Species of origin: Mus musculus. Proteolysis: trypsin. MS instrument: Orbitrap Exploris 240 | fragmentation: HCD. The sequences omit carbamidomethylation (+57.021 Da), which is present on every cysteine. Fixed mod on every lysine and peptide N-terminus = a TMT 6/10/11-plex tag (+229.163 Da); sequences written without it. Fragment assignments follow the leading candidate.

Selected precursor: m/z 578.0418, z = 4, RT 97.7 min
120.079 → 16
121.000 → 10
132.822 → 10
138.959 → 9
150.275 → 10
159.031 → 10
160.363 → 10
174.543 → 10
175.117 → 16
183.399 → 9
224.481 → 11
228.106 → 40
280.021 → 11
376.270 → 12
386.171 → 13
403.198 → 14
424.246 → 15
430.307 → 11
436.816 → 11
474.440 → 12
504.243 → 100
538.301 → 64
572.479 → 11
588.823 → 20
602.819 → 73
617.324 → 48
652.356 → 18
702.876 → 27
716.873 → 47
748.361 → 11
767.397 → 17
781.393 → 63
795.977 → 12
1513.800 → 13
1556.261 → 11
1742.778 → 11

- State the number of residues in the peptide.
  17 residues in total.

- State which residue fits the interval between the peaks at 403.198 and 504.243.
  Here the gap is 101.045, a match for threonine (T) with its residue mass of 101.048.

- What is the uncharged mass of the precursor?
  2308.138 Da. Working: subtract the proton mass 1.00728 from the m/z, then multiply by 4.

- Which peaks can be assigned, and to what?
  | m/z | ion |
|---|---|
| 175.117 | y1 |
| 403.198 | y3 |
| 504.243 | y4 |
| 617.324 | y5 |
| 748.361 | y6 |
| 424.246 | b5++ |
| 538.301 | b7++ |
| 602.819 | b8++ |
| 652.356 | b9++ |
| 716.873 | b10++ |
| 781.393 | b11++ |
| 386.171 | y3-NH3 |
| 120.079 | immonium F |

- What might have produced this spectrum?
  NFSLRIDEVEEMLTNNR, almost certain

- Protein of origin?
  NADH dehydrogenase [ubiquinone] iron-sulfur protein 2, mitochondrial (Ndufs2, Q91WD5), residues 250 to 266.

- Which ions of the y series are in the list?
  y1, y3, y4, y5 and y6.

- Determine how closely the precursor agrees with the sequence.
  Calculation gives m/z 578.0494, hence an error of -13.1 ppm.